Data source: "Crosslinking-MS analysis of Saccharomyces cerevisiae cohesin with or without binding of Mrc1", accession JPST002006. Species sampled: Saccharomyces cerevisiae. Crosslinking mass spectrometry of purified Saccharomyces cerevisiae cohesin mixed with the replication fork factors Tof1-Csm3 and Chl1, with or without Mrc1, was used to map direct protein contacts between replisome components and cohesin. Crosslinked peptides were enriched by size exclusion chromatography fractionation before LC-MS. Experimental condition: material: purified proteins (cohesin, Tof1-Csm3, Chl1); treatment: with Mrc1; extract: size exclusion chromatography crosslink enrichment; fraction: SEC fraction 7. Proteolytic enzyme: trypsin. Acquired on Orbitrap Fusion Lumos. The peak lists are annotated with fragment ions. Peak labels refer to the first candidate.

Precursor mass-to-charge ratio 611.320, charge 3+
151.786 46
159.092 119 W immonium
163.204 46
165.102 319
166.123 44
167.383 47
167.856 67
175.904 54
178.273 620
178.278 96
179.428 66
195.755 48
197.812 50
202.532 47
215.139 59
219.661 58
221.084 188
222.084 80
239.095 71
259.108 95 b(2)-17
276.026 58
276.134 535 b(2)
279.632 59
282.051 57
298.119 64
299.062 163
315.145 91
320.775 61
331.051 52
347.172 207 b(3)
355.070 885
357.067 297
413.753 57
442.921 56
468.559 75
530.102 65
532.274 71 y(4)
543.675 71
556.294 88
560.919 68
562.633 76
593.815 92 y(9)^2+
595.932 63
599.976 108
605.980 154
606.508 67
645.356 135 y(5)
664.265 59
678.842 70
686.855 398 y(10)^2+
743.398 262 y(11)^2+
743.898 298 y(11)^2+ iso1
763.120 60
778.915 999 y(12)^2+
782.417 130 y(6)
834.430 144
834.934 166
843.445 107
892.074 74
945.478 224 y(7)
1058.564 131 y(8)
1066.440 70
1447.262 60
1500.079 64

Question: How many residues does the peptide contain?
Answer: Residue count: 14.

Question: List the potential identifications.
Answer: FQALWQLYHLEQQK - 99%